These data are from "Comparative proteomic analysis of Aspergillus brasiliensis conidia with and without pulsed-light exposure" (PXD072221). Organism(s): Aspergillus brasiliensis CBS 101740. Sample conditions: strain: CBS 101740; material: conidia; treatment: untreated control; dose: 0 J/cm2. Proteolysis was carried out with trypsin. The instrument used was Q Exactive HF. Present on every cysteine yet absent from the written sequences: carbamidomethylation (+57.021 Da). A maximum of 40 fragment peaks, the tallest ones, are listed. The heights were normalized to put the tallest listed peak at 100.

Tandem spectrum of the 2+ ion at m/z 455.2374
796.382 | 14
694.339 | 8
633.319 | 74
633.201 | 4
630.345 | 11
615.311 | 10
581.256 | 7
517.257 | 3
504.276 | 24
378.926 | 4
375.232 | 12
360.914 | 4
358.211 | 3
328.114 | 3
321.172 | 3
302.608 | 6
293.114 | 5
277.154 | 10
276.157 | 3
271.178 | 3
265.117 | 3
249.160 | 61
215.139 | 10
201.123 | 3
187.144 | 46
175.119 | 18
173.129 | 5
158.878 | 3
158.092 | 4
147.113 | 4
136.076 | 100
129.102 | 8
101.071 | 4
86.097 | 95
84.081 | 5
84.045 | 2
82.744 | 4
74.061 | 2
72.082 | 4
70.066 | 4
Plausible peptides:
#1 LYEESIR	0.99
Mods: none
Chemical formula: C40H64N10O14
Precursor mass error: -0.1 ppm
Intensity explained: 75%
Bond coverage: 5 of 6
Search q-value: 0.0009
Neutral mass: 908.460 Da
Stretches of unproven order: S5-I6
Ion assignments:
mz,ion
84.05,imm E-H2O
86.10,imm L/I
136.08,imm Y
158.09,y1-NH3
173.13,internal-SI-CO
175.12,y1
201.12,internal-SI
249.16,a2
265.12,internal-YE-CO
271.18,y2-NH3
277.15,b2
293.11,internal-YE
358.21,y3-NH3
375.23,y3
504.28,y4
615.31,y5-H2O
633.32,y5
796.38,y6